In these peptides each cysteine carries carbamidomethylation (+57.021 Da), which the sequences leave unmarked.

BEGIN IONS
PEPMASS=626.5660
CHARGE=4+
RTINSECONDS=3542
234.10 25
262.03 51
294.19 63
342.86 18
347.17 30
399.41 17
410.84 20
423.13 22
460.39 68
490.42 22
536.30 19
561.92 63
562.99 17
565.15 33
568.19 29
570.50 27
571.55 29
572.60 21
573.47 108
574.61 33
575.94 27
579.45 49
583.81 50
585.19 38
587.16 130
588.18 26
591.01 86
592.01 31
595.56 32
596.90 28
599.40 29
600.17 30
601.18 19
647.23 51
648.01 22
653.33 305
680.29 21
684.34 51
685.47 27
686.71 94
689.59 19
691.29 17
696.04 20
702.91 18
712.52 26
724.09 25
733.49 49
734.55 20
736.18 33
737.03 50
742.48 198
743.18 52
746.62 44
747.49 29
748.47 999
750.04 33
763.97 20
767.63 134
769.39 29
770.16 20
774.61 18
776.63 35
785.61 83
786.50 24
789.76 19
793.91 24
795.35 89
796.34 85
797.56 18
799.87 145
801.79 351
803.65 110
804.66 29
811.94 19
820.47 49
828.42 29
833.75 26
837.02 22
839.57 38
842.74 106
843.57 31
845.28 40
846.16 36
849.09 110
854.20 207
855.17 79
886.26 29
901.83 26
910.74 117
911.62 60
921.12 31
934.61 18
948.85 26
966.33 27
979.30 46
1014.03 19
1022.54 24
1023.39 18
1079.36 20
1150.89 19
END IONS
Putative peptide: TCWVHITLDRDTANSCLIISK (prob. 99%)
Modified residues: only the fixed ones | Formula: C107H175N31O34S2 | Calculated mass: 2502.2359 Da | Explained intensity: 48% | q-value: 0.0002 | From protein: E3 ubiquitin-protein ligase TRIM21 (Trim21, D4ACF2) | Protein positions: 297-317 | Measured neutral mass: 2502.235 Da | Residues whose order the peaks leave open: W3-V4, L8-A13, I19-K21
Annotated peaks:
- 262.03: b2+
- 347.17: y3+
- 460.39: y4+
- 573.47: y5+
- 574.61: y5+ isotope
- 591.01: b15+++
- 653.33: y17+++
- 684.34: b5+
- 685.47: b5+ isotope
- 733.49: y6+
- 734.55: y6+ isotope
- 748.47: y19+++
- 785.61: b13++
- 801.79: y20+++
- 803.65: y14++
- 820.47: y7+
- 842.74: b14++
- 854.20: y15++
- 910.74: y16++

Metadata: Proteolysis was carried out with trypsin. Fragment tolerance: 0.5 m/z.